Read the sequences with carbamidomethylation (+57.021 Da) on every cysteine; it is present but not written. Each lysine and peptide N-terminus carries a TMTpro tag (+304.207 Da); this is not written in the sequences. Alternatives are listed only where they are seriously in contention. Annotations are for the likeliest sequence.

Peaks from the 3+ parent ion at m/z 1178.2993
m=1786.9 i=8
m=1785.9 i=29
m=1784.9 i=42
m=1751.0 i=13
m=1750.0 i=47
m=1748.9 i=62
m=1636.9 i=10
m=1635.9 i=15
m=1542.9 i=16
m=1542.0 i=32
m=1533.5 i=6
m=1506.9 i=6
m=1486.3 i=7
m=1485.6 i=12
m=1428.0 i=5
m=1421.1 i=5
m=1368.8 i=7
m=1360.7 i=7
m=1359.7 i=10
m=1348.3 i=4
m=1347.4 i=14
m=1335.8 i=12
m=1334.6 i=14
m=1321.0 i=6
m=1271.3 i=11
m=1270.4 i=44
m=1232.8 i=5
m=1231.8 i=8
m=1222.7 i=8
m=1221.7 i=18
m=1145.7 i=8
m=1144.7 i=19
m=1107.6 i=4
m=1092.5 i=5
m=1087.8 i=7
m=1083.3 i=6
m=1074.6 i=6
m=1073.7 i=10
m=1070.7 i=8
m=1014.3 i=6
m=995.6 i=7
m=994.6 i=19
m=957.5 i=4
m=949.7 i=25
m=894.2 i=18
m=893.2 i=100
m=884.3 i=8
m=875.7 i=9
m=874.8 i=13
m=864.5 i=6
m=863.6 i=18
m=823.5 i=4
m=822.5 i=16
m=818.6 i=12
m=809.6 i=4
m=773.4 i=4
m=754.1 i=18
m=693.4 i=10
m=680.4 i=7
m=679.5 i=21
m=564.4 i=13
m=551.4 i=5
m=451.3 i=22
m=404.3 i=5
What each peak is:
404.3  b1
451.3  y1
551.4  b2
564.4  y2
679.5  b3
680.4  b3 13C
693.4  y3
754.1  b11^2+
818.6  b12^2+
822.5  y4
823.5  y4 13C
863.6  b5
864.5  b5 13C
874.8  b13^2+
893.2  y13^2+
949.7  y14^2+
994.6  y6
995.6  y6 13C
1014.3  y15^2+
1073.7  b7
1074.6  b7 13C
1083.3  b17^2+
1087.8  y16^2+
1107.6  y7
1144.7  b8
1145.7  b8 13C
1221.7  y8
1222.7  y8 13C
1231.8  b9
1232.8  b9 13C
1270.4  b20^2+
1347.4  b22-H2O^2+
1359.7  b10
1360.7  b10 13C
1368.8  y9
1428.0  y23^2+
1485.6  b24^2+
1506.9  b11
1542.0  b25^2+
1635.9  b12
1636.9  b12 13C
1748.9  b13
1750.0  b13 13C
1784.9  y13
1785.9  y13 13C
ID: VFQPSPLASQFELPGDFFNLTAEEIK
Assignment confidence: confident
Formula: C153[13C]14H252N32[15N]4O47
Theoretical neutral mass: 3531.8787 Da
Mass error: -0.7 ppm
Matched intensity: 83%
Bond coverage: 19 of 25
Protein: UBX domain-containing protein 6 (UBXN6, Q9BZV1)
Order not shown by the fragments: P4-S5, P6-L7, P14-F17, T21-A22

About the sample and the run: Sample: Homo sapiens. Conditions of this sample: material: retina (macular punch inferior to fovea); mixed in multiplex: post-mortem interval 12 h and 18 h, 7 donors; fraction: high pH fraction 32% acetonitrile. The digest was prepared with trypsin. Setup: Orbitrap Eclipse, CID. Fragment tolerance: 0.5 m/z.